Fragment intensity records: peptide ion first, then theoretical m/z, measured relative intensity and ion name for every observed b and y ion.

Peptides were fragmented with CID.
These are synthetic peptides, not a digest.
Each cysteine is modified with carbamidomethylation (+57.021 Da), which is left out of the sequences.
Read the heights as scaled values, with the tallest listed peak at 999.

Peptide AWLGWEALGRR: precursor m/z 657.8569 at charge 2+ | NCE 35
258.124 569 b2
286.685 30 y5++
331.220 20 y2
351.206 20 y6++
371.208 170 b3
388.242 50 y3
428.229 110 b4
444.246 120 y7++
472.757 370 y8++
501.326 100 y4
529.299 539 y9++
570.801 70 b10++
572.363 500 y5
614.309 200 b5
622.338 200 y10++
701.405 110 y6
743.351 160 b6
814.388 80 b7
887.485 50 y7
927.472 999 b8
944.506 190 y8
984.494 20 b9
1057.590 90 y9
1140.595 460 b10

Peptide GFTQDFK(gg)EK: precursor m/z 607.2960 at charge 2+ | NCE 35
205.097 40 b2
276.155 50 y2
306.145 110 b3
434.203 10 b4
454.727 50 y6++
505.251 999 y7++
518.293 150 y3
549.230 90 b5
578.785 100 y8++
665.362 280 y4
696.299 40 b6
780.389 450 y5
908.447 240 y6
938.437 90 b7
1009.495 140 y7
1067.479 100 b8

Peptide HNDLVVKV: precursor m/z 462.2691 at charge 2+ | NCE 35
246.181 250 y2
252.109 70 b2
290.148 10 b5++
339.682 20 b6++
345.250 120 y3
367.136 90 b3
403.730 110 b7++
444.318 370 y4
480.220 50 b4
557.402 70 y5
579.289 360 b5
672.429 70 y6
678.357 999 b6
786.472 130 y7
806.452 80 b7

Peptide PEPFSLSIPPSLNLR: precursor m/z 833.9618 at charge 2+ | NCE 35
471.224 30 b4
558.256 10 b5
671.340 50 b6
672.388 10 y12++
699.415 20 y6
720.914 220 y13++
758.372 40 b7
796.468 999 y7
871.456 140 b8
909.552 70 y8
996.584 130 y9
1109.668 30 y10
1196.700 30 y11
1440.821 30 y13

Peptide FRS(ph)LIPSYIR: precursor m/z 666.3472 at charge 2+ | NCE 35
288.203 30 y2
304.177 70 b2
374.721 20 y6++
441.218 20 b7++
451.266 30 y3
471.175 60 b3
514.762 20 y8++
522.749 20 b8++
538.298 60 y4
579.291 40 b9++
584.259 20 b4
592.813 50 y9++
635.351 999 y5
697.343 500 b5
748.435 140 y6
861.519 190 y7
881.428 10 b7
1028.518 60 y8
1157.575 40 b9
1184.619 10 y9

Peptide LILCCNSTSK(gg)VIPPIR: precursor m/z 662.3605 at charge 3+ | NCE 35
227.175 70 b2
241.658 50 y4++
288.203 30 y2
298.200 30 y5++
340.259 50 b3
347.734 20 y6++
385.256 40 y3
468.803 50 y7++
482.309 999 y4
500.290 50 b4
512.319 80 y8++
562.843 70 y9++
595.393 410 y5
606.359 140 y10++
646.310 110 b10++
694.461 130 y6
695.844 330 b11++
743.396 110 y12++
752.387 310 b12++
774.364 50 b6
800.913 40 b13++
823.411 200 y13++
849.439 40 b14++
861.396 140 b7
879.953 440 y14++
905.981 60 b15++
936.599 100 y7
962.443 60 b8
1023.631 20 y8
1049.475 40 b9
1390.682 20 b11

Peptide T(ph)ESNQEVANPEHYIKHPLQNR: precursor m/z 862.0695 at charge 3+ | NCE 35
265.656 40 y4++
289.162 30 y2
311.064 20 b2
314.182 70 y5++
382.712 230 y6++
398.096 40 b3
417.220 60 y3
446.759 130 y7++
503.301 120 y8++
512.139 40 b4
530.305 120 y4
584.833 170 y9++
627.357 999 y5
640.197 140 b5
653.362 559 y10++
708.775 60 b12++
717.884 190 y11++
764.416 959 y6
766.410 809 y12++
769.240 450 b6
790.307 120 b13++
846.849 130 b14++
892.511 280 y7
908.484 470 y15++
910.896 70 b15++
939.346 160 b8
973.006 480 y16++
979.426 130 b16++
1005.595 180 y8
1027.952 240 b17++
1037.035 320 y17++
1053.388 90 b9
1084.494 70 b18++
1094.056 330 y18++
1137.572 300 y19++
1148.523 50 b19++
1150.441 60 b10
1168.659 170 y9
1202.094 100 y20++
1205.545 60 b20++
1279.484 90 b11
1305.717 50 y10
1416.543 10 b12
1434.760 10 y11
1531.813 30 y12
1579.606 10 b13
1692.690 10 b14

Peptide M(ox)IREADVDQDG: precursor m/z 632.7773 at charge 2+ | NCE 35
319.125 50 y3
416.205 60 b7++
417.228 120 b3
434.152 240 y4
473.719 220 b8++
502.718 20 y9++
533.220 60 y5
537.748 430 b9++
546.270 40 b4
559.260 50 y10++
595.261 999 b10++
617.308 140 b5
648.247 30 y6
719.284 20 y7
732.334 170 b6
831.403 859 b7
848.327 30 y8
946.430 220 b8
1004.428 30 y9
1074.488 110 b9

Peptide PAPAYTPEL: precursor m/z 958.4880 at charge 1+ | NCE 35
337.187 50 b4
358.197 150 y3
459.245 150 y4
500.250 160 b5
601.298 769 b6
622.308 30 y5
698.351 30 b7
790.398 999 y7
827.393 130 b8
861.435 30 y8

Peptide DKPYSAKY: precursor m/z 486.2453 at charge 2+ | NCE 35
182.081 90 y1
244.129 120 b2
310.176 110 y2
341.182 100 b3
364.684 50 y6++
381.213 20 y3
428.732 370 y7++
468.245 80 y4
504.245 100 b4
591.277 20 b5
631.309 30 y5
662.314 110 b6
728.361 999 y6
790.409 140 b7

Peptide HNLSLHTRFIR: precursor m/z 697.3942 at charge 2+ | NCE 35
252.109 666 b2
288.203 67 y2
365.193 266 b3
435.271 400 y3
452.225 133 b4
471.785 200 y7++
480.262 133 b8++
515.301 133 y8++
553.796 200 b9++
565.309 266 b5
571.843 466 y9++
591.373 200 y4
610.338 733 b10++
628.865 599 y10++
702.368 133 b6
803.416 133 b7
829.479 266 y6
942.563 266 y7
959.517 333 b8
1029.595 200 y8
1106.585 200 b9
1142.679 133 y9
1219.669 999 b10

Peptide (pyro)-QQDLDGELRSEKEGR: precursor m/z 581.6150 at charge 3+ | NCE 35
232.140 180 y2
240.098 130 b2
245.143 10 y4++
353.180 20 y6++
355.125 430 b3
361.183 40 y3
431.230 130 y7++
468.209 100 b4
487.773 659 y8++
489.278 140 y4
519.746 20 b9++
552.294 90 y9++
563.262 70 b10++
618.321 20 y5
638.318 999 y11++
640.257 30 b6
694.860 350 y12++
705.353 90 y6
752.374 559 y13++
756.352 140 b13++
769.300 10 b7
861.454 10 y7
1038.485 10 b9
1254.560 10 b11

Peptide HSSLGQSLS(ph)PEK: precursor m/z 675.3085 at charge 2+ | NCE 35
225.098 250 b2
276.155 60 y2
305.651 60 b6++
312.130 70 b3
373.208 370 y3
405.709 70 b8++
425.214 170 b4
463.205 40 y8++
482.236 50 b5
489.208 80 b9++
537.734 60 b10++
540.207 210 y4
563.263 120 y10++
602.256 110 b11++
606.779 70 y11++
610.294 230 b6
653.291 999 y5
697.326 50 b7
740.323 120 y6
810.410 200 b8
925.403 250 y8
977.409 70 b9
1038.487 160 y9
1074.462 30 b10
1125.519 380 y10
1203.504 130 b11
1212.551 80 y11

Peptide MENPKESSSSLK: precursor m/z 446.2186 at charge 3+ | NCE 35
147.113 20 y1
260.197 20 y2
261.090 300 b2
300.644 50 b5++
304.666 30 y6++
347.229 10 y3
365.165 100 b6++
369.187 10 y7++
375.133 20 b3
408.681 100 b7++
433.235 10 y8++
434.261 470 y4
472.186 20 b4
481.761 10 y9++
521.293 90 y5
538.783 999 y10++
539.229 599 b10++
595.772 30 b11++
600.281 20 b5
603.304 50 y11++
608.325 130 y6
729.324 20 b6
737.368 20 y7